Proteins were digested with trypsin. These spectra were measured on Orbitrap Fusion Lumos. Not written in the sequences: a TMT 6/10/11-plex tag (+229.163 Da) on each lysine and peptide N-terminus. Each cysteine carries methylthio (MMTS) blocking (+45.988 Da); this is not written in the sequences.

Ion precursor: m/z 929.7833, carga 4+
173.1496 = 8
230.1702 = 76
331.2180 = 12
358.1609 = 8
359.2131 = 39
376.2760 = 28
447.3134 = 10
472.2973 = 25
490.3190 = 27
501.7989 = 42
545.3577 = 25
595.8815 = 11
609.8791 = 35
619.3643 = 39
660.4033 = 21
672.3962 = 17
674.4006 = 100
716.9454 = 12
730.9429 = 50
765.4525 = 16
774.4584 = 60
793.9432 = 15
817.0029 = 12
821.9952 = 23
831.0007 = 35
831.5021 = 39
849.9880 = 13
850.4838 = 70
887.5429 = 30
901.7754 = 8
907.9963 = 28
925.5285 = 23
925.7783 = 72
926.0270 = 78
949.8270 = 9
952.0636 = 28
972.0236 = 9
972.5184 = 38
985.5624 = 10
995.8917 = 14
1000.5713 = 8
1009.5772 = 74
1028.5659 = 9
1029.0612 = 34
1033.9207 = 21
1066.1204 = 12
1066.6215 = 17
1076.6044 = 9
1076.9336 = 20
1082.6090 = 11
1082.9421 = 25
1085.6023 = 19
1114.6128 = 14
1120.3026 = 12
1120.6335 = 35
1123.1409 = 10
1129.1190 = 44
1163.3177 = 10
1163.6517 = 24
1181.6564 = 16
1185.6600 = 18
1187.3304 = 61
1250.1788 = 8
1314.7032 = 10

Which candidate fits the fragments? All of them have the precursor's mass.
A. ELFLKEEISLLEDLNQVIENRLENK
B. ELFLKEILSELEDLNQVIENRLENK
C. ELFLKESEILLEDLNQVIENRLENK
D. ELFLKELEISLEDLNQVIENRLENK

Answer: A

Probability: 0.99
Explained peaks: tag ion at 230.1702, a1 at 331.2180, int. LED at 358.1609, b1 at 359.2131, y1 at 376.2760, b2 at 472.2973, y2 at 490.3190, y6++ at 501.7989, b5++ at 545.3577, b6++ at 609.8791, b3 at 619.3643, y9++ at 672.3962, b7++ at 674.4006, b8++ at 730.9429, b9-H2O++ at 765.4525, b9++ at 774.4584, b10-H2O++ at 821.9952, b10++ at 831.0007, b10++ M+1 at 831.5021, y12++ at 849.9880, b11++ at 887.5429, p-NH3++++ at 925.5285, p-NH3++++ M+1 at 925.7783, p-NH3++++ M+2 at 926.0270, b12++ at 952.0636, y14++ at 972.0236, y6-NH3 at 985.5624, b13-H2O++ at 1000.5713, b13++ at 1009.5772, y15++ at 1028.5659, b14++ at 1066.1204, b14++ M+1 at 1066.6215, y16-NH3++ at 1076.6044, y7-NH3 at 1114.6128, b15++ at 1123.1409